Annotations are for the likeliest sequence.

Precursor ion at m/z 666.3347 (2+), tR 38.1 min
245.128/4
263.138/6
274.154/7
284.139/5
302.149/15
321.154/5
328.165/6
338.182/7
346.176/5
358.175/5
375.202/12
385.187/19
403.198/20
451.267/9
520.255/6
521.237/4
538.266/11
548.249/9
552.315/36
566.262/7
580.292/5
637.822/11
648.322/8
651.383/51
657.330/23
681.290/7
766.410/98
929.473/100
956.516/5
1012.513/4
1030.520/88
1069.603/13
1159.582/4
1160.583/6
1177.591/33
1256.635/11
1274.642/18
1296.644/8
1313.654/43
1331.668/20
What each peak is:
338.182	y2
451.267	y3
552.315	y4
651.383	y5
766.410	y6
929.473	y7
1030.520	y8
1177.591	y9
1274.642	y10
637.822	y10²⁺
302.149	b3
403.198	b4
566.262	b5
681.290	b6
321.154	y2-NH3
1012.513	y8-H2O
1159.582	y9-H2O
580.292	y9-H2O²⁺
1256.635	y10-H2O
284.139	b3-H2O
385.187	b4-H2O
548.249	b5-H2O
274.154	a3
375.202	a4
538.266	a5
657.330	p-H2O²⁺
1331.668	p
245.128	int PF
328.165	int PFT-H2O
346.176	int PFT
Sequence: GPFTYDVTLYR
Probability correct: 0.99
PTMs: none; Monoisotopic mass: 1330.6558 Da; Precursor mass error: -0.7 ppm; Protein: TonB dependent receptor (CCNA_03615, A0A0H3CDK2); Neutral mass: 1330.655 Da; Residues whose order the peaks leave open: Y10-R11

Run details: The sample derives from Caulobacter vibrioides NA1000. The sample: strain: NA1000; material: whole cells. Proteolysis was carried out with trypsin. Source instrument: timsTOF Pro.